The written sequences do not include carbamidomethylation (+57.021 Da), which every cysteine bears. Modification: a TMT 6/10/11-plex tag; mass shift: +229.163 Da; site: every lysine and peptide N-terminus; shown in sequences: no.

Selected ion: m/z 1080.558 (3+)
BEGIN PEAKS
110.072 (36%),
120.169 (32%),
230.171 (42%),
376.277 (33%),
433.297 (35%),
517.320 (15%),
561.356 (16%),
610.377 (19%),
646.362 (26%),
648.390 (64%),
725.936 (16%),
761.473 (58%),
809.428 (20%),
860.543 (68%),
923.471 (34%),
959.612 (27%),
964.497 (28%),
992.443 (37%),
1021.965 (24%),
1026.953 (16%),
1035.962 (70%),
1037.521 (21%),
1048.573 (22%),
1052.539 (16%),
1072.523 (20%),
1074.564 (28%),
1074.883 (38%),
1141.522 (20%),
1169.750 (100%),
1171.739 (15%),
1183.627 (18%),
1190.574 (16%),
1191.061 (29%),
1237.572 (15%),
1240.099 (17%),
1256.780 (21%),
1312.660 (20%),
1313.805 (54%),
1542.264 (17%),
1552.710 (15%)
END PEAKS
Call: STVEYNIFEGMECHGSPLVVISQGK
Conf.: 0.99
Runners-up: none
Modifications: only the fixed ones
Monoisotopic mass: 3238.6408 Da
Explained intensity: 78%
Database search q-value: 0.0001
Protein match: Dihydropyrimidinase-related protein 1 (Crmp1, Q62950)
Residues: 427-451
Organism: Rattus norvegicus
Observed mass: 3238.652 Da
Fragment ions:
  110.072 immonium H
  230.171 tag ion
  376.277 y1
  433.297 y2
  517.320 b3
  561.356 y3
  646.362 b4
  648.390 y4
  725.936 y12(2+)
  761.473 y5
  809.428 b5
  860.543 y6
  923.471 b6
  959.612 y7
  964.497 y16(2+)
  992.443 b15(2+)
  1026.953 b16-H2O(2+)
  1035.962 b16(2+)
  1074.564 precursor-H2O(3+)
  1074.883 precursor-NH3(3+)
  1169.750 y9
  1183.627 b8
  1190.574 b19(2+)
  1240.099 b20(2+)
  1256.780 y10
  1312.660 b9
  1313.805 y11

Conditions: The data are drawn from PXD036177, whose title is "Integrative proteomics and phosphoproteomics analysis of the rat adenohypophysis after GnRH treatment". Sample from Rattus norvegicus. Experimental condition: material: adenohypophysis; multiplexed conditions: negative control and GnRH (gonadorelin) treated. The enzyme used for digestion was trypsin. The instrument was Q Exactive HF, and the fragmentation method was HCD.